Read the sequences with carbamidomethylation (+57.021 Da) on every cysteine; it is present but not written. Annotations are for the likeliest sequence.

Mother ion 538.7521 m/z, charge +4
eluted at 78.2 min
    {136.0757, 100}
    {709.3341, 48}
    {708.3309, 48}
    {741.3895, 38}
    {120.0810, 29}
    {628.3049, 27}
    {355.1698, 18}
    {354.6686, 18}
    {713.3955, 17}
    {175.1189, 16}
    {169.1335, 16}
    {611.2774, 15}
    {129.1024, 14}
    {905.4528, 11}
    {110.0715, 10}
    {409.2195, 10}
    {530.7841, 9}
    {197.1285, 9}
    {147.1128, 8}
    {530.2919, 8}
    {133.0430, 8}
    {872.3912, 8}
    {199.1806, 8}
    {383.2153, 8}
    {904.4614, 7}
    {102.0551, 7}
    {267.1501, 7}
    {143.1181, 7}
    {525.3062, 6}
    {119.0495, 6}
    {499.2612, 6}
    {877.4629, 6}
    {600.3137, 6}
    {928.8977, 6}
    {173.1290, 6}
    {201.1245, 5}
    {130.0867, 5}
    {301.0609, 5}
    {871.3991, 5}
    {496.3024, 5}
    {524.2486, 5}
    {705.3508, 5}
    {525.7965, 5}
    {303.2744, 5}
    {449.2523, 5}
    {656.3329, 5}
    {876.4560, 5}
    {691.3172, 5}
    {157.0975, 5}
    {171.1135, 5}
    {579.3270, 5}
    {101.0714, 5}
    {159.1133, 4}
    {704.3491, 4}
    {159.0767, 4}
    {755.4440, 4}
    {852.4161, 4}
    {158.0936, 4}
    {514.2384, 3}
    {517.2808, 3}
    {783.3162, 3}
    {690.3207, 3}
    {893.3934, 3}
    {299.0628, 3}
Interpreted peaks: 175.1189 (y1 +R); 383.2153 (y3 +AH); 496.3024 (y4 +L); 656.3329 (y5 +C); 893.3934 (y15 2+); 928.8977 (y16 2+ +A); 197.1285 (b2 +VP); 158.0936 (y1-NH3); 169.1335 (a2); 101.0714 (immonium Q); 110.0715 (immonium H); 133.0430 (immonium C(cam))
Candidate peptides: {"VPVASCAQHLDCASCLAHR": "highly likely"}
Chemical formula: C87H142N30O28S3 | Precursor error: +1.0 ppm | Matched intensity: 13% | From protein: Plexin-B1 (PLXNB1, O43157) | Location: 477-495 | Organism: Homo sapiens | Measured neutral mass: 2150.979 Da | Residues whose order the peaks leave open: V1-P2, S5-S14, A17-H18

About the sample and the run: Organism(s): Homo sapiens. Sample details: material: brain tissue; clinical group: idiopathic Parkinson's disease. Proteins were proteolysed with trypsin. For these measurements the instrument was Q Exactive HF and fragmentation was done by HCD.